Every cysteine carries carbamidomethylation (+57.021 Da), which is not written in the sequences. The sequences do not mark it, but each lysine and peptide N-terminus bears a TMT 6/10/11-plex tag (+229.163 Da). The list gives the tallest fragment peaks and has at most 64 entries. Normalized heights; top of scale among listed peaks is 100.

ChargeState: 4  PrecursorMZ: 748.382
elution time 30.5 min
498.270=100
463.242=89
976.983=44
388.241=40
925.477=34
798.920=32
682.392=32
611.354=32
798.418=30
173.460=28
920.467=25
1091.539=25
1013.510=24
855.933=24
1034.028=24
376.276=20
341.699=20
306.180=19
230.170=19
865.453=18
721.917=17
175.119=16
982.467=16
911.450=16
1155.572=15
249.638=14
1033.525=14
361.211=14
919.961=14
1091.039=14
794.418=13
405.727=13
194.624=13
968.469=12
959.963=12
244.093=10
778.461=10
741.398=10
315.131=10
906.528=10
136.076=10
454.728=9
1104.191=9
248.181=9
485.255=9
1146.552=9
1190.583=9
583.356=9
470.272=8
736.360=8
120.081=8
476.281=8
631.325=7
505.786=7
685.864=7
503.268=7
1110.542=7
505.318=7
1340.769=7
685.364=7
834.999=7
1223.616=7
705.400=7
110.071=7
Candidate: MHIAQDINQDNLQLFLNSYN[Deamidated]GRR, confident
Mods: deamidation on N20
Molecular formula: C126[13C]4H205N38[15N]O40S
Intensity explained: 76%
Protein match: Protein NDRG3 (NDRG3, Q9UGV2)
Taxon: Homo sapiens
Order not fixed by the main ion series: L12-Y19, G21-R22
Peak assignments:
y1	175.12
y3	388.24
y3²⁺	194.62
y4	503.27
y12²⁺	741.40
y13²⁺	798.42
y14²⁺	855.93
y15²⁺	919.96
y16²⁺	976.98
y17²⁺	1033.53
y18²⁺	1091.04
y20²⁺	1190.58
b1	361.21
b2	498.27
b2²⁺	249.64
b3	611.35
b3²⁺	306.18
b4	682.39
b4²⁺	341.70
b5²⁺	405.73
b6	925.48
b6²⁺	463.24
y4-H2O	485.26
y9-NH3	1110.54
y10-NH3	1223.62
y15-NH3²⁺	911.45
y16-NH3²⁺	968.47
y19-NH3²⁺	1146.55
b6-NH3²⁺	454.73
a2	470.27
a3	583.36
int. QD	244.09
int. AQD	315.13
imm H	110.07
imm F	120.08
imm Y	136.08
whole tag	230.17
y13²⁺ M+1	798.92
y15²⁺ M+1	920.47
y17²⁺ M+1	1034.03
y18²⁺ M+1	1091.54

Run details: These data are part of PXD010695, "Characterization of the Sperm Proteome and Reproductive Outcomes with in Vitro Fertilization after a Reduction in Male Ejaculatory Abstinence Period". The biological material was derived from Homo sapiens. Recorded for this sample: material: sperm from semen; clinical group: normal. The digest was prepared with trypsin. Acquisition details: instrument Orbitrap Fusion, fragmentation HCD.